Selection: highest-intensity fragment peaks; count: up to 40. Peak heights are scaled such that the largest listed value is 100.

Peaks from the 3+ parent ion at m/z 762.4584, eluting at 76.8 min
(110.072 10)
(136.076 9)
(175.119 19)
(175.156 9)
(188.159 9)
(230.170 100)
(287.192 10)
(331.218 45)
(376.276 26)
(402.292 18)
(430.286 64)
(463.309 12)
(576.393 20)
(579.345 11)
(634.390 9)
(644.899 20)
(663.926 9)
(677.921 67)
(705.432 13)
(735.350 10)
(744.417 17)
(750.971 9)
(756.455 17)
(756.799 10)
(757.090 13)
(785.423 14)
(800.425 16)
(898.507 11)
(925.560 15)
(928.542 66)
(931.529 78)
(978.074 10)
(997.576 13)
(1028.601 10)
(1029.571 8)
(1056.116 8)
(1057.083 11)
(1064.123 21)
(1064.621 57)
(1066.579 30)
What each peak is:
y1 +K(+229.16): 376.276
y2 +S: 463.309
y3 +L: 576.393
y4 +E: 705.432
y6 +PE: 931.529
y7^2+ +K(+229.16): 644.899
y9^2+ +LV: 750.971
y12^2+ +PEE: 928.542
y13^2+ +V: 978.074
b1 +(+229.16)-T: 331.218
b2 +V: 430.286
b5 +PEE: 785.423
b6 +L: 898.507
b7 +V: 997.576
b8^2+ +K(+229.16): 677.921
a2: 402.292
precursor-18^3+: 756.455
internal PEELVK(+229.16): 925.560
cleaved tag: 230.170
Leading candidate: (+229.16)-TVPEELVK(+229.16)PEELSK(+229.16) (near certain, 99%)
Modified residues: a TMT 6/10/11-plex tag on the N-terminus, a TMT 6/10/11-plex tag on K8 and a TMT 6/10/11-plex tag on K14; Elemental formula: C95[13C]12H180N19[15N]3O31; Error: +1.5 ppm; Intensity explained: 67%; Bond coverage: 10 of 13; Residues whose order the peaks leave open: P3-E5, P9-E10

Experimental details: The sample comes from Mus musculus. Sample conditions: material: bone marrow myeloid progenitor cells (Lineage- Sca1- Kit+); genotypes mixed: control (Elp3 floxed) and Elp3-deficient (Elp3 floxed vav-iCre), 3 each. Protease used: trypsin. Instrument: Q Exactive.